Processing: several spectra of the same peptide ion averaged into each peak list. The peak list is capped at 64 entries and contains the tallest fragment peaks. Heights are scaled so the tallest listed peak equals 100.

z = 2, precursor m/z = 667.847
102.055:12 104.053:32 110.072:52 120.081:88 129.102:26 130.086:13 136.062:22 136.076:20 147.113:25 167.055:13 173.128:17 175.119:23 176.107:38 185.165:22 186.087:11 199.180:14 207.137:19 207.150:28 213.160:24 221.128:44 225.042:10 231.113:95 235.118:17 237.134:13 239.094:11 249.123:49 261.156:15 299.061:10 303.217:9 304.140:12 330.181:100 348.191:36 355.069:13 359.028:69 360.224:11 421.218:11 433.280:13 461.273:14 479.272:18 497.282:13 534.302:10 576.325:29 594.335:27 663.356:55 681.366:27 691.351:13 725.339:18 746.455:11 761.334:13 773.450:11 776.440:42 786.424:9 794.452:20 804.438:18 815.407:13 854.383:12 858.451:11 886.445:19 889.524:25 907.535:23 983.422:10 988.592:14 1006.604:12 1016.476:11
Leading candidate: FTVLISPH[Phospho]VNK
Match confidence: secure, 99%
Modifications: phosphorylation on H8; Bond coverage: 7 of 10; Protein match: Small ribosomal subunit protein uS10 (rpsJ, P0A7R5); Order not fixed by the main ion series: F1-T2, S6-H8
Interpreted peaks:
330.181,b(3)-H2O
231.113,b(2)-H2O
120.081,immonium F
110.072,immonium H
249.123,b(2)
221.128,a(2)
348.191,b(3)
129.102,y(1)-H2O
147.113,y(1)
261.156,y(2)
461.273,b(4)
761.334,y(6)
130.086,y(1)-NH3
433.280,a(4)
360.224,y(3)

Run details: Sampled organism(s): Escherichia coli. Precursors were fragmented using HCD.